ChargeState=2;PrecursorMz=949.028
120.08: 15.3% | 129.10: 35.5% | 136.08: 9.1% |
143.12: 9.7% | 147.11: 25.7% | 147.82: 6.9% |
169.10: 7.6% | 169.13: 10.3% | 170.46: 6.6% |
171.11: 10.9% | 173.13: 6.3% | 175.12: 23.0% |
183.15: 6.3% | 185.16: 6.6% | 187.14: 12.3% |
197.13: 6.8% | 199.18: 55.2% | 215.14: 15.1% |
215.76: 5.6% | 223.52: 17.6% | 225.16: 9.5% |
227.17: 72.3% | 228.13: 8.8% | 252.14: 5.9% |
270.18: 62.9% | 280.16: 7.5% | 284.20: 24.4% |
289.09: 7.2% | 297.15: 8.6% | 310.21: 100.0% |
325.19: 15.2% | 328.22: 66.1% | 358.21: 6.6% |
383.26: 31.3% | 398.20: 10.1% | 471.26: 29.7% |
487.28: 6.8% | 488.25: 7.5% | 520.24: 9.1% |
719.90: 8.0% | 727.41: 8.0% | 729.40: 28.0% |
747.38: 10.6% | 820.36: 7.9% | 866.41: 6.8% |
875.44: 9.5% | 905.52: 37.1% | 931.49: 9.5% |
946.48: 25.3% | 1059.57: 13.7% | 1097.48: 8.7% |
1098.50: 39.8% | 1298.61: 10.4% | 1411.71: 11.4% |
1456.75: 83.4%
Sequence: IITIPATQLAQC(cam)QLQAK
Confidence: near certain
Other candidates: nothing close
PTMs: carbamidomethylation on C12 | Explained intensity: 50% | Bond coverage: 8 of 16 | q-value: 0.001 | Protein: ETS-related transcription factor Elf-2 (Elf2, Q9JHC9) | Organism: Mus musculus | Neutral mass: 1896.041 Da | Order not shown by the fragments: P5-Q8, C12-A16
Annotation: 310.21 = b3-18 | 1456.75 = y13 | 227.17 = b2 | 328.22 = b3 | 199.18 = a2 | 129.10 = y1-18 | 147.11 = y1 | 946.48 = y8 | 215.14 = IT internal | 1059.57 = y9 | 187.14 = IT-28 internal | 747.38 = y6 | 398.20 = PATQ internal | 875.44 = y7 | 169.10 = PA internal | 197.13 = IT-18 internal

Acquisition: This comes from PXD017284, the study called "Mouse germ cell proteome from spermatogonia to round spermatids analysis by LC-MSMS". Derived from Mus musculus. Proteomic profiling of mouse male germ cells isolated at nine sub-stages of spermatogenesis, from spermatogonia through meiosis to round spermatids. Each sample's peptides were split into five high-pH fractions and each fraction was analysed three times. Sample conditions: material: male germ cells; fraction: fraction 5. Cleaved with trypsin. The mass spectrometer used was Q Exactive HF, with HCD as the fragmentation method.